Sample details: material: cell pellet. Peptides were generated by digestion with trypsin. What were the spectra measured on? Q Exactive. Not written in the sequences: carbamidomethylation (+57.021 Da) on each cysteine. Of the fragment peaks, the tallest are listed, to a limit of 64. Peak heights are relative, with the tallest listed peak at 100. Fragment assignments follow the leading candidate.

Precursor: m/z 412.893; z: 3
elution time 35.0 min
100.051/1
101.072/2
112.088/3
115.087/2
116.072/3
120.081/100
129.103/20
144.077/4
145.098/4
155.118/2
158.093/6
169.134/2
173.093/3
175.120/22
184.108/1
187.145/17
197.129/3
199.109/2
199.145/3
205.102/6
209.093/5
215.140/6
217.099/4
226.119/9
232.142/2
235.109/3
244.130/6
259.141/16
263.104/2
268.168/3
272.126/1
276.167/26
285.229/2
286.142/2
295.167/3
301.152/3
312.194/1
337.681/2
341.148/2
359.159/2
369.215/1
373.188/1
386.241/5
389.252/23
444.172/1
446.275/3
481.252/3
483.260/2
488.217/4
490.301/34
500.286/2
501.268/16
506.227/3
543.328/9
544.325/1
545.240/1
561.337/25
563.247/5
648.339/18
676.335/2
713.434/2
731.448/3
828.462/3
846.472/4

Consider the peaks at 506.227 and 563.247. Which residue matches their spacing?
A residue mass of 57.021, that of glycine (G), matches the observed gap of 57.020.

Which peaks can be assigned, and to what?
112.088 -> imm(R-NH3) | 120.081 -> imm(F) | 145.098 -> AT-CO internal | 158.093 -> y1-NH3 | 173.093 -> AT internal | 175.120 -> y1 | 187.145 -> TI-CO internal | 197.129 -> TI-H2O internal | 215.140 -> TI internal | 235.109 -> a2 | 244.130 -> DK internal | 259.141 -> y2-NH3 | 263.104 -> b2 | 276.167 -> y2 | 286.142 -> DGI internal | 301.152 -> KDG internal | 359.159 -> DKD internal | 373.188 -> b3-H2O | 389.252 -> y3 | 481.252 -> b9 2+ | 488.217 -> b4-H2O | 490.301 -> y4 | 506.227 -> b4 | 543.328 -> y5-H2O | 545.240 -> b5-H2O | 561.337 -> y5 | 563.247 -> b5 | 648.339 -> a6 | 676.335 -> b6 | 713.434 -> y7-H2O | 731.448 -> y7 | 828.462 -> y8-H2O | 846.472 -> y8

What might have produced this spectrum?
FDKDGIATITR (0.99)

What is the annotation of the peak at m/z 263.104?
The identity of the m/z 263.104 peak is b2: the first 2 residues (FD), charge 1+.